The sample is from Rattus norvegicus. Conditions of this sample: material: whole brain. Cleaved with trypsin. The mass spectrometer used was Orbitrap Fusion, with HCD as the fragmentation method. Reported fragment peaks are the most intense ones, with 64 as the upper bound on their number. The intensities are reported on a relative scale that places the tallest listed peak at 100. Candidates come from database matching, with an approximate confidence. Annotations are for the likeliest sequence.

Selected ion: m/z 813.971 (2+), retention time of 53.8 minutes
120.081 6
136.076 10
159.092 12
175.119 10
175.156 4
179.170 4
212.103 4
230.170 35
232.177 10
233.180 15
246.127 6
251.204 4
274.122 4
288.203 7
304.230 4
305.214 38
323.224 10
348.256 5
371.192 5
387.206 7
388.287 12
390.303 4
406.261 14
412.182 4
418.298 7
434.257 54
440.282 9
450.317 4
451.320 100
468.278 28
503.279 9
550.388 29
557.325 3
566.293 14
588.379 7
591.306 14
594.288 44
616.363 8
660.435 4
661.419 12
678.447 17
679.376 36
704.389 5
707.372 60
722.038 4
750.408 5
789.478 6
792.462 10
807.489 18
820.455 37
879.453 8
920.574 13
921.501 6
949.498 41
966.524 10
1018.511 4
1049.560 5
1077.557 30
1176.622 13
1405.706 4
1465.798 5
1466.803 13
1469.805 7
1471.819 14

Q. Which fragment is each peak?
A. y1 451.320; y2 550.388; y3 678.447; y4 807.489; y5 920.574; b1 434.257; b2 594.288; b3 707.372; b4 820.455; b5 949.498; b6 1077.557; b7 1176.622; y3-H2O 660.435; y3-NH3 661.419; y4-H2O 789.478; a1 406.261; a2 566.293; a3 679.376; a4 792.462; a5 921.501; a6 1049.560; internal-C(cam)L-CO 246.127; internal-C(cam)L 274.122; internal-LEQ 371.192; internal-C(cam)LL 387.206; intact tag 305.214

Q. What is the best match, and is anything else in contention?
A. (tmtpro)-EC(cam)LLEQVK(tmtpro)
Probability correct: 99%

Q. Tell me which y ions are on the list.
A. y1, y2, y3, y4 and y5.